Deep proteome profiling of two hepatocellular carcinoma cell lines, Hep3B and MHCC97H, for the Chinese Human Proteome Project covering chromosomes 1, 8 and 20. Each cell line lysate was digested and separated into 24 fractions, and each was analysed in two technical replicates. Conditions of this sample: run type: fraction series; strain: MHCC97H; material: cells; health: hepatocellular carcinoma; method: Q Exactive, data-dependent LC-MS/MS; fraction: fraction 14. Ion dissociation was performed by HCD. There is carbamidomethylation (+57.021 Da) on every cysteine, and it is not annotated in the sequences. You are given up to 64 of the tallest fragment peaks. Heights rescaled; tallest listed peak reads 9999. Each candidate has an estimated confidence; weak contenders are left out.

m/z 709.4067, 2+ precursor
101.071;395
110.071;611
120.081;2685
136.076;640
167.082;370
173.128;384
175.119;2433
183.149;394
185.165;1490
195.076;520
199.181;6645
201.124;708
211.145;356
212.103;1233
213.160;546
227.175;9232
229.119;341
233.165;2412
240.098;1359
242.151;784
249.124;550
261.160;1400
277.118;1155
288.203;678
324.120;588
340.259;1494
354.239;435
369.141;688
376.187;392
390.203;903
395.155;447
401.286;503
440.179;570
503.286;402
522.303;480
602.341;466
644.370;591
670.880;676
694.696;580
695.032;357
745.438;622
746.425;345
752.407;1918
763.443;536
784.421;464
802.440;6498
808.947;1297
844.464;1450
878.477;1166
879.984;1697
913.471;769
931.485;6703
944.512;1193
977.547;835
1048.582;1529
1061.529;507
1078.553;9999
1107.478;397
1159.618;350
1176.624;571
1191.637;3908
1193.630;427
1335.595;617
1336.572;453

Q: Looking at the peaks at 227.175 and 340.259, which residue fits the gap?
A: The separation is 113.084, consistent with leucine or isoleucine (L/I) at residue mass 113.084.

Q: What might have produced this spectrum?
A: LLIFEGTNEILR
Est. probability: 0.99
Competing matches: none found

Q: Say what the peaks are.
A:
1078.553: y9
227.175: b2
931.485: y8
199.181: a2
802.440: y7
1191.637: y10
120.081: imm(F)
175.119: y1
233.165: int(IF-CO)
340.259: b3
261.160: int(IF)
277.118: int(FE)
390.203: int(IFE)
913.471: y8-H2O
288.203: y2
644.370: y5
249.124: int(FE-CO)
1061.529: y9-NH3
401.286: y3
503.286: int(LIFE)

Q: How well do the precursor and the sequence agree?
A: Error in ppm: +0.8 (calculated m/z 709.4061).

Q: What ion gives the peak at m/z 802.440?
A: m/z 802.440 is due to y7, that is, the last 7 residues (GTNEILR), charge 1+.

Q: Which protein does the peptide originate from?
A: Complex I assembly factor ACAD9, mitochondrial (ACAD9, Q9H845), residues 422 to 433.

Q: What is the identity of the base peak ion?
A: That peak, m/z 1078.553, is y9: the last 9 residues (FEGTNEILR), charge 1+.